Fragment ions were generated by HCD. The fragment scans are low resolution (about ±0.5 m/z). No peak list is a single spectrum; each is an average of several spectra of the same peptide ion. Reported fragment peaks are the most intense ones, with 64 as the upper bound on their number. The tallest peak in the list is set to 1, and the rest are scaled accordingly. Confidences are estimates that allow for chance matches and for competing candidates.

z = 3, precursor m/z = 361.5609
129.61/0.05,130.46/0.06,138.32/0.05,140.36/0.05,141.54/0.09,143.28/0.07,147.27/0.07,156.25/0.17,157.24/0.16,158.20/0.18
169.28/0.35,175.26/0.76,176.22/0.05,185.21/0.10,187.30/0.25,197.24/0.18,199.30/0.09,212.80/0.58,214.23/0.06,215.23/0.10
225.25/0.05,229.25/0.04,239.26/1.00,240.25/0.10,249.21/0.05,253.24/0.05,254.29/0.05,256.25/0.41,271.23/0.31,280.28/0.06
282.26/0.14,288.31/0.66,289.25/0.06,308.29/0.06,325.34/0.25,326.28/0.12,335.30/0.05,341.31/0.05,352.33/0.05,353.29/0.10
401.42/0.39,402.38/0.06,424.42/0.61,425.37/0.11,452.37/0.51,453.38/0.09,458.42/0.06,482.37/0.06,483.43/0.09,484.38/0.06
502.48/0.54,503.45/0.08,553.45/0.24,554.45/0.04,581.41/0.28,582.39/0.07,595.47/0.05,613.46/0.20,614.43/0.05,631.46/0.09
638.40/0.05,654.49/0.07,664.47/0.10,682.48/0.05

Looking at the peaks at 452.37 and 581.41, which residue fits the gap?
The difference is 129.04, which corresponds to glutamate (E), residue mass 129.04.

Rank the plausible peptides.
VRPVETLLR [99%]

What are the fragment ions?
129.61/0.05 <none>,130.46/0.06 <none>,138.32/0.05 <none>,140.36/0.05 <none>,141.54/0.09 <none>,143.28/0.07 <none>,147.27/0.07 <none>,156.25/0.17 <none>,157.24/0.16 <none>,158.20/0.18 <y1-NH3>
169.28/0.35 <none>,175.26/0.76 <y1>,176.22/0.05 <none>,185.21/0.10 <none>,187.30/0.25 <none>,197.24/0.18 <none>,199.30/0.09 <none>,212.80/0.58 <none>,214.23/0.06 <none>,215.23/0.10 <none>
225.25/0.05 <none>,229.25/0.04 <none>,239.26/1.00 <b2-NH3>,240.25/0.10 <none>,249.21/0.05 <none>,253.24/0.05 <none>,254.29/0.05 <none>,256.25/0.41 <b2>,271.23/0.31 <y2-NH3>,280.28/0.06 <none>
282.26/0.14 <b5-H2O 2+>,288.31/0.66 <y2>,289.25/0.06 <none>,308.29/0.06 <none>,325.34/0.25 <a3>,326.28/0.12 <none>,335.30/0.05 <b3-H2O>,341.31/0.05 <none>,352.33/0.05 <none>,353.29/0.10 <b3>
401.42/0.39 <y3>,402.38/0.06 <y3 iso1>,424.42/0.61 <none>,425.37/0.11 <none>,452.37/0.51 <b4>,453.38/0.09 <b4 iso1>,458.42/0.06 <none>,482.37/0.06 <none>,483.43/0.09 <y8-H2O 2+>,484.38/0.06 <none>
502.48/0.54 <y4>,503.45/0.08 <y4 iso1>,553.45/0.24 <none>,554.45/0.04 <none>,581.41/0.28 <b5>,582.39/0.07 <b5 iso1>,595.47/0.05 <none>,613.46/0.20 <y5-H2O>,614.43/0.05 <none>,631.46/0.09 <y5>
638.40/0.05 <none>,654.49/0.07 <none>,664.47/0.10 <b6-H2O>,682.48/0.05 <b6>

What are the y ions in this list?
y1, y2, y3, y4 and y5.

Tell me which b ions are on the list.
b2, b3, b4, b5 and b6.

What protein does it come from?
CASP-like protein 2A1 (B4FBQ7), residues 39 to 47.

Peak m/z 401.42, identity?
m/z 401.42 is identified as y3, representing the last 3 residues (LLR), charge 1+.